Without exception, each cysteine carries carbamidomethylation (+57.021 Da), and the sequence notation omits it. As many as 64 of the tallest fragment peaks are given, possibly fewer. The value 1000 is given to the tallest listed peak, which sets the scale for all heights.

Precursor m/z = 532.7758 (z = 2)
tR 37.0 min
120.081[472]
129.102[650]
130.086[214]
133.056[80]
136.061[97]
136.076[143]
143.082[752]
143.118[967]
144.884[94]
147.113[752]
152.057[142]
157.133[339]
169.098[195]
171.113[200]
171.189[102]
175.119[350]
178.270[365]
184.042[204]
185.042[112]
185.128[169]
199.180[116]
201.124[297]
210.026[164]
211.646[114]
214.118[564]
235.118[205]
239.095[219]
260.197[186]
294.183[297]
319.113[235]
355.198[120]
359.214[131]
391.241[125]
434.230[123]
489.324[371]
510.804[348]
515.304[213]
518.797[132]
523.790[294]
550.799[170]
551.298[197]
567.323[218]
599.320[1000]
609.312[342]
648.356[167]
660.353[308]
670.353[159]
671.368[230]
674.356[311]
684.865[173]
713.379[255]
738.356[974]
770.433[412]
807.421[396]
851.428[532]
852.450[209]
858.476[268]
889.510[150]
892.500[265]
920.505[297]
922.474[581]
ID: AAALEM[Oxidation]AMIK [80%]; else AAALEMAM[Oxidation]IK [15%]
The peaks do not settle the modification site.
Source protein: Acyl-Coenzyme A dehydrogenase family, member 12 (Acad12, D3Z7X0) | Organism: Mus musculus
Peak assignments (best match):
738.36: y6
143.08: b2
147.11: y1
129.10: y1-18
922.47: y8
214.12: b3
609.31: y5
674.36: y6-64
858.48: y8-64
130.09: y1-17
260.20: y2
391.24: y3

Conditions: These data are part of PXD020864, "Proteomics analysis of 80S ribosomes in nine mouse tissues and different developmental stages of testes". The sample analysed here came from Mus musculus. Enzyme: trypsin. Mass spectrometer Orbitrap Fusion Lumos, fragmentation HCD.